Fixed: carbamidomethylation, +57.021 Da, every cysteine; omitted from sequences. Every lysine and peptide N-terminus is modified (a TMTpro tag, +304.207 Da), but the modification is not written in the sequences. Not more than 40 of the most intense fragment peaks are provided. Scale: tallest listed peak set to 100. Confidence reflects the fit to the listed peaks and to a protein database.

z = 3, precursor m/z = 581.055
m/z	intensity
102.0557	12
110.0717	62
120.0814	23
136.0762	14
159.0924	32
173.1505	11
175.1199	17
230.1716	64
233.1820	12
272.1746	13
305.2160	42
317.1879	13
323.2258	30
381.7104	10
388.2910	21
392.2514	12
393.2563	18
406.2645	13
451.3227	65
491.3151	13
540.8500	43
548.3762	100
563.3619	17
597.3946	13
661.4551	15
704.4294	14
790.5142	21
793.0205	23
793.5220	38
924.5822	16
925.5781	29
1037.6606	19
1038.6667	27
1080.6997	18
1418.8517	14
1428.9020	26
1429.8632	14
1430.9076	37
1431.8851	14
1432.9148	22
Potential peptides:
1. TKLELPK, confident, 99%
Mods: only the fixed ones; Formula: C62[13C]21H144N12[15N]6O20; Matched intensity: 31%; Backbone bonds with an ion: 4 of 6; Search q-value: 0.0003; Order taken from the database: K2-E4
Labelled peaks:
102.0557	12	Imm-E
110.0717	62	?
120.0814	23	?
136.0762	14	?
159.0924	32	?
173.1505	11	?
175.1199	17	?
230.1716	64	?
233.1820	12	?
272.1746	13	?
305.2160	42	tag ion
317.1879	13	?
323.2258	30	?
381.7104	10	?
388.2910	21	?
392.2514	12	?
393.2563	18	?
406.2645	13	b1
451.3227	65	y1
491.3151	13	?
540.8500	43	b4^2+
548.3762	100	y2
563.3619	17	?
597.3946	13	b5^2+
661.4551	15	y3
704.4294	14	?
790.5142	21	?
793.0205	23	?
793.5220	38	?
924.5822	16	?
925.5781	29	?
1037.6606	19	?
1038.6667	27	?
1080.6997	18	b4
1418.8517	14	?
1428.9020	26	?
1429.8632	14	?
1430.9076	37	?
1431.8851	14	?
1432.9148	22	?

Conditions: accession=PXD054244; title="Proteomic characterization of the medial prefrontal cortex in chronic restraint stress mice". The analysed material came from Mus musculus. The protein sample was treated with trypsin for digestion. Recorded on Orbitrap Fusion Lumos.